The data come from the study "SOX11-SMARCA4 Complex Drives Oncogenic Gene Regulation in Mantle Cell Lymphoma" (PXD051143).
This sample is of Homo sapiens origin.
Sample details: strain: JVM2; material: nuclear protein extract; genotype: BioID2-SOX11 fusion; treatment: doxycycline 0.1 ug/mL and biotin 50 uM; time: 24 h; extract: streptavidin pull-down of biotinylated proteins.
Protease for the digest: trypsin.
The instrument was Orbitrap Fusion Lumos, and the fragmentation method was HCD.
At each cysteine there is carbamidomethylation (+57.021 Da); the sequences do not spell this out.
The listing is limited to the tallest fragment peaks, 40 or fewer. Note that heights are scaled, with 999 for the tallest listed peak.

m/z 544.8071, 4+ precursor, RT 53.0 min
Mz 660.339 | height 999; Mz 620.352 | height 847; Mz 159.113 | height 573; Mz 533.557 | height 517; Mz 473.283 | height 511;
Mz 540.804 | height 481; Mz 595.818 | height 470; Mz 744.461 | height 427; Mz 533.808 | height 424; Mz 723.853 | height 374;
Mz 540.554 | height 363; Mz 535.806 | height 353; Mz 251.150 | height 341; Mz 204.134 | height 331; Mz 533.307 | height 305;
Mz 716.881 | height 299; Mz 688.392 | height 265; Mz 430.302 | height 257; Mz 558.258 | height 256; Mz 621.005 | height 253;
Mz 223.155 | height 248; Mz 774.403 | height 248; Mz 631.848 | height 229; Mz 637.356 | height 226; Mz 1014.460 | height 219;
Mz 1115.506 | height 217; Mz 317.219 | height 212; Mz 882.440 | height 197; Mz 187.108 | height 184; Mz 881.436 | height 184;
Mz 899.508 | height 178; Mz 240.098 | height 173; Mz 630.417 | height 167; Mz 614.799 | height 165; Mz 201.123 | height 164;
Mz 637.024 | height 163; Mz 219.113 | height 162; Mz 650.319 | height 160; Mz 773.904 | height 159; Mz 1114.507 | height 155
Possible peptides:
  HLQLAIRNDEELNK[Lactyl]LLGK (confidence 75%)
Assigned peaks: 159.113 y(3)++, 187.108 y(2)-NH3, 204.134 y(2), 223.155 a(2), 251.150 b(2), 317.219 y(3), 430.302 y(4), 540.554 precursor-NH3++++, 540.804 precursor-NH3++++ M+1, 595.818 b(10)++, 630.417 y(5), 660.339 b(11)++, 716.881 b(12)++, 744.461 y(6), 773.904 b(13)++, 774.403 b(13)++ M+1, 899.508 y(15)++